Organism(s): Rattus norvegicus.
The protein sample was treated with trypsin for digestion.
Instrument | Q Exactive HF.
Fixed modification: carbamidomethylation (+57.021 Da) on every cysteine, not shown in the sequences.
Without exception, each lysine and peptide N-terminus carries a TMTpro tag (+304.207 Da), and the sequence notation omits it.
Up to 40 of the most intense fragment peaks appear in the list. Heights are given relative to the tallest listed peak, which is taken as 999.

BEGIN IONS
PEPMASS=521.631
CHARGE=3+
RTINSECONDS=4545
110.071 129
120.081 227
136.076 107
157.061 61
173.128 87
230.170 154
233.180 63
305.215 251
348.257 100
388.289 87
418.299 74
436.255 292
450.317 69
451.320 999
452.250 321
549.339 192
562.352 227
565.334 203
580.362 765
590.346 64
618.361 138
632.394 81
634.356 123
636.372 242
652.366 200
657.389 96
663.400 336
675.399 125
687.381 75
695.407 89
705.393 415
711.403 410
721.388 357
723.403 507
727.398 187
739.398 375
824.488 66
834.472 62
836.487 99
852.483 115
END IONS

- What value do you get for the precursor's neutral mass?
  1561.871 Da. Working: subtract the proton mass 1.00728 from the m/z, then multiply by 3.

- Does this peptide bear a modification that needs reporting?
  Yes, as follows: oxidation on M1.

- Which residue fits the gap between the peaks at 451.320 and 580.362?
  Gap of 129.042 observed, consistent with residue mass 129.043 for glutamate (E).

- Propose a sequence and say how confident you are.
  M[Oxidation]LSSIMEK [0.98]

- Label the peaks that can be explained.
  y1	451.32
y2	580.36
y3	711.40
y4	824.49
b1	452.25
b2	565.33
b3	652.37
b4	739.40
b5	852.48
y2-H2O	562.35
b3-H2O	634.36
b4-CH4SO	675.40
b4-H2O	721.39
b5-H2O	834.47
cleaved tag	305.22

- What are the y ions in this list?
  y1, y2, y3 and y4.

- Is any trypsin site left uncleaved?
  Count: 0.

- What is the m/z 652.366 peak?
  The ion b3 gives the peak at m/z 652.366; it corresponds to the first 3 residues (MLS), charge 1+.